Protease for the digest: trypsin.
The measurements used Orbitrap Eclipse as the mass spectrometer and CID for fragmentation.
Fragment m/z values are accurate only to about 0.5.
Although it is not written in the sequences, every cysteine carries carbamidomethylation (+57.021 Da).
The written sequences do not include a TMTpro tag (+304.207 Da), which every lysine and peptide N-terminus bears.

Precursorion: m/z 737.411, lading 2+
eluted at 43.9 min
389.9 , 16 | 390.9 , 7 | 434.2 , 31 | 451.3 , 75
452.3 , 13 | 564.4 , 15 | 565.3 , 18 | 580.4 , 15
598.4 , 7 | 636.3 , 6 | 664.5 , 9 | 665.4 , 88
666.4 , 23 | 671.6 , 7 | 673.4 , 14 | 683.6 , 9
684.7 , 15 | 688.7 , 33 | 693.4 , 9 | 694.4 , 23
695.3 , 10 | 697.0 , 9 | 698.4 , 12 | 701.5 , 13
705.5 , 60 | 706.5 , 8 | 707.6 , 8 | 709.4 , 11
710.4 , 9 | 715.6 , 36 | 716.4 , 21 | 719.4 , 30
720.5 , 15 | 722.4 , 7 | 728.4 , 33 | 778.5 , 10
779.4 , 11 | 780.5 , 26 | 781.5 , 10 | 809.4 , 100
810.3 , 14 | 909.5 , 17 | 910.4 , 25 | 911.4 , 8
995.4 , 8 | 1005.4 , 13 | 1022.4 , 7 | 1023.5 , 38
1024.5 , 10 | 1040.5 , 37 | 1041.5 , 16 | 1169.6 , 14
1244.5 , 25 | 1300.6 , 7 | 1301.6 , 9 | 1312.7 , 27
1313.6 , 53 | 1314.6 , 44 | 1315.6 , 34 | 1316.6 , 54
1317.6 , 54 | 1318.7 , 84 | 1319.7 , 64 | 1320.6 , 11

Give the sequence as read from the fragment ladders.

A precursor at m/z 737.411 with charge 2+ means a neutral mass of 1472.807 Da.

y series | from C-terminus | start H2O + H+ (19.018):
y1 451.3: +432.3 = K(+304.21)
y2 564.4: +113.1 = L/I
y3 665.4: +101.0 = T
y4 780.5: +115.1 = D
y5 909.5: +129.0 = E
y6 1040.5: +131.0 = M
End of the y ladder to MH+: 433.3 = E with the terminal +304.21

b ladder, starting at 1.007 for a proton, read from the N-terminus:
b1 434.2: +433.2 = E with the terminal +304.21
b2 565.3: +131.1 = M
b3 694.4: +129.1 = E
b4 809.4: +115.0 = D
b5 910.4: +101.0 = T
b6 1023.5: +113.1 = L/I
MH+ - H2O - last b ion: 432.3 = K(+304.21)

The sequence assigned to this spectrum is EMEDTIK, and its computed mass is 1472.804 Da. Caveat: nothing in these steps tells L from I.

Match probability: 0.99
Interpreted peaks: b1 (434.2) | y1 (451.3) | y1+i (452.3) | y2 (564.4) | b2 (565.3) | y3 (665.4) | y3+i (666.4) | b3 (694.4) | b3+i (695.3) | precursor-H2O²⁺ (728.4) | y4 (780.5) | y4+i (781.5) | b4 (809.4) | b4+i (810.3) | y5 (909.5) | b5 (910.4) | b5+i (911.4) | a6 (995.4) | b6-H2O (1005.4) | y6-H2O (1022.4) | b6 (1023.5) | b6+i (1024.5) | y6 (1040.5) | y6+i (1041.5)